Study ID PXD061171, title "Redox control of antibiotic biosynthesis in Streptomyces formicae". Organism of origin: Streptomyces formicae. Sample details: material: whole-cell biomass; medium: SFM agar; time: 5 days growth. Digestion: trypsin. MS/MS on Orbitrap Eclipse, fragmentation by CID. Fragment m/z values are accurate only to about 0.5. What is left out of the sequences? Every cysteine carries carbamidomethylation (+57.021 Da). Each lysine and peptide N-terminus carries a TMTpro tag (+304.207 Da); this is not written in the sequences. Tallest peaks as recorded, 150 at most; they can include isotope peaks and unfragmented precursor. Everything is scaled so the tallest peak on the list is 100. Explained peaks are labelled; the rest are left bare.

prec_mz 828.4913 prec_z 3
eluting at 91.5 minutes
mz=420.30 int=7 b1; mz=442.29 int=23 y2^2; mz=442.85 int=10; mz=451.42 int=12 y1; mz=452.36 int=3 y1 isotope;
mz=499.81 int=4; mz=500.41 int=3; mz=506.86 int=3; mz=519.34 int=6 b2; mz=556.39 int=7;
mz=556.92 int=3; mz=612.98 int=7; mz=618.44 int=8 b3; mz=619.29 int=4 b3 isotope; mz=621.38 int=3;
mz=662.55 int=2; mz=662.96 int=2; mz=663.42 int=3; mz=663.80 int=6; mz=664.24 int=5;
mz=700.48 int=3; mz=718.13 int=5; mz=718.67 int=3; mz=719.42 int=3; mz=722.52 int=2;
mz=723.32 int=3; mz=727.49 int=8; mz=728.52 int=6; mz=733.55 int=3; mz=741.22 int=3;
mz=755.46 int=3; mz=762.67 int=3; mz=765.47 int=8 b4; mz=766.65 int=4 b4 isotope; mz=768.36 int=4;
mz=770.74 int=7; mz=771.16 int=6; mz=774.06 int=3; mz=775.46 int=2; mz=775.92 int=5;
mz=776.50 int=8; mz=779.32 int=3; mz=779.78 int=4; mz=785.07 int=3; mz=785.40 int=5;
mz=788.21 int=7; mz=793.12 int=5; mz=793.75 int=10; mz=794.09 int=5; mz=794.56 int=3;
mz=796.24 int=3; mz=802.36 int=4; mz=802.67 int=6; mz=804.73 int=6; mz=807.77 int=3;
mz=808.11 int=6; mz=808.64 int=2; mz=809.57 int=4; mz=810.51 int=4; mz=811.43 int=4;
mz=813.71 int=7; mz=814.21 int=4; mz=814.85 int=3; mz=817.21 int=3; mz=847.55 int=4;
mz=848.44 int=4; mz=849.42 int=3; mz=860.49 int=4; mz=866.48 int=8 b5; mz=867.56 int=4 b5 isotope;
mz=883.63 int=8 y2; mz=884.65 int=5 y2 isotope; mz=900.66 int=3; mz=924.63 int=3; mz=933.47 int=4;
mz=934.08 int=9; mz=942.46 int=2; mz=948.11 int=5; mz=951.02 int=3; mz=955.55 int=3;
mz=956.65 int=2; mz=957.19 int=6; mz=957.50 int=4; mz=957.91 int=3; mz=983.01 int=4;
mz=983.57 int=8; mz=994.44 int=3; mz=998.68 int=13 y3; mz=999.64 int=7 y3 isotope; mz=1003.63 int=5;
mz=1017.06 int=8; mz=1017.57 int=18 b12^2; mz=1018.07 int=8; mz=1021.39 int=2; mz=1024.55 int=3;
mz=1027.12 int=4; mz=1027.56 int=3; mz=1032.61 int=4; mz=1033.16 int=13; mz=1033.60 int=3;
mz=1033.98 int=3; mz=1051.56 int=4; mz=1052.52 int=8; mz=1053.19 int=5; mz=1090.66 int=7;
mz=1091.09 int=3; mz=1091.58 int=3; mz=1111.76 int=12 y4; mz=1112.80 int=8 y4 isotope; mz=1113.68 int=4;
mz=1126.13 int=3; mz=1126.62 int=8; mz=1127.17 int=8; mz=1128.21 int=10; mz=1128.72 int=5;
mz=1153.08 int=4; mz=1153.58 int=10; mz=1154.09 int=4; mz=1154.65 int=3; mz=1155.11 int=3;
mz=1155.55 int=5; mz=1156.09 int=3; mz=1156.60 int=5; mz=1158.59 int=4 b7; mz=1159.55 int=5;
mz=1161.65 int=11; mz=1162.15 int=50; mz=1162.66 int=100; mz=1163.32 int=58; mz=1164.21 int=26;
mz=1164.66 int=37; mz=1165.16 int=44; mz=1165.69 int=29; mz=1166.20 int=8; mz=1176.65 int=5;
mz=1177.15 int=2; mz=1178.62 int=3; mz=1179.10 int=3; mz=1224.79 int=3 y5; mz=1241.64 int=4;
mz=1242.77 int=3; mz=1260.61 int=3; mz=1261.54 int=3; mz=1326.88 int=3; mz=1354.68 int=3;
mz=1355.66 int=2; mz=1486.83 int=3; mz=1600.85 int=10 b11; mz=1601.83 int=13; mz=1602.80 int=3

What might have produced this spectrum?
DVVFTYETILDKK
How sure: 99%

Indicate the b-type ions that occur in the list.
b1, b2, b3, b4, b5, b7, b11 and b12.

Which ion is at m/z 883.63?
m/z 883.63 is assigned as y2, that is, the last 2 residues (KK), charge 1+.

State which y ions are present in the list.
y1, y2, y3, y4 and y5.